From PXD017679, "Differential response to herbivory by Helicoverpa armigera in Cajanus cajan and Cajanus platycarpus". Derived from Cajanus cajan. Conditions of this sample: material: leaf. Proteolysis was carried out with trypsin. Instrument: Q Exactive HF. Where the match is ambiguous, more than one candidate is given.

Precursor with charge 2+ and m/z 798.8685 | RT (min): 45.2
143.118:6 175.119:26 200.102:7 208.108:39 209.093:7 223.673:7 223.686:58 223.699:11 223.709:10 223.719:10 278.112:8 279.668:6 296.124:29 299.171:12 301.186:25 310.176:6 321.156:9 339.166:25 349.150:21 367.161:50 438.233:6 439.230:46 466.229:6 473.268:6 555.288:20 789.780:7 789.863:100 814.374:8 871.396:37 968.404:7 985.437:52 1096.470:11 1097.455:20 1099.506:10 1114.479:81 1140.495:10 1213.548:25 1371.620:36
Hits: {"QPSAVENGPYDYTR": 0.99}
Modifications: none
Molecular formula: C69H101N19O25
Precursor mass error: +0.5 ppm
Intensity explained: 69%
Backbone bonds with an ion: 8 of 13
Taxon: Cajanus cajan
Observed mass: 1595.722 Da
Peak labels:
y1	175.119
b2-H2O	208.108
b2-NH3	209.093
b3-NH3	296.124
b4-NH3	367.161
y3	439.230
b5-NH3	466.229
precursor-H2O²⁺	789.863
y6	814.374
y7	871.396
y8-NH3	968.404
y8	985.437
y9-H2O	1096.470
y9-NH3	1097.455
y9	1114.479
b11-H2O	1140.495
y10	1213.548
y12	1371.620